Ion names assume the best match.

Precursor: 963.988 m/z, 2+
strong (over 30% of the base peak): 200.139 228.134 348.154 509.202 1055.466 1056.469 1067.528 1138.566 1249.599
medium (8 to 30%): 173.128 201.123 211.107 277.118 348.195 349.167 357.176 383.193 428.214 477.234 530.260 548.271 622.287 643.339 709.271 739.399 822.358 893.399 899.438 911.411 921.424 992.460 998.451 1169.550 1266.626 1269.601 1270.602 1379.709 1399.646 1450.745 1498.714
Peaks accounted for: 899.438 is y7, 1067.528 is y9, 1138.566 is y10, 1266.626 is y11, 1379.709 is y12, 1450.745 is y13, 201.123 is b2, 348.195 is b3, 477.234 is b4, 548.271 is b5, 1249.599 is y11-NH3, 530.260 is b5-H2O, 643.339 is b6-H2O, 173.128 is a2, 277.118 is int FE, 348.154 is int FEA, 709.271 is int PAC(cam)HEN
Putative IDs: {"TVFEALQAPAC(cam)HENLVK": 0.99}
Mods: carbamidomethylation on C11
Calculated mass: 1925.9669 Da
Matched intensity: 50%
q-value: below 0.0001
Neutral mass: 1925.961 Da
Order not shown by the fragments: T1-V2, P9-A10, C11-K17
Likely also present: NLEAVETLGSTSTIC(cam)SDK/2 at m/z 962.96, with 228.134 is b2, 357.176 is b3, 428.214 is b4, 509.202 is y4, 622.287 is y5, 911.411 is y8, 998.451 is y9, 1055.466 is y10, 1269.601 is y12

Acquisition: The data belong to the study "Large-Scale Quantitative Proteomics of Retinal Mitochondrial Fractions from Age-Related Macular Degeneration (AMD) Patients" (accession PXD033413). This sample is of Homo sapiens origin. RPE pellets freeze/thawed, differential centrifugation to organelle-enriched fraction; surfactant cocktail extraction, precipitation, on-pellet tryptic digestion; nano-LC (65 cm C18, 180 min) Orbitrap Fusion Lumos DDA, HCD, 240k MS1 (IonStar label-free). Sample details: material: retinal pigment epithelium, organelle-enriched fraction; clinical group: early AMD (Minnesota Grading System stage 2). Digest: trypsin. Spectra from Orbitrap Fusion Lumos.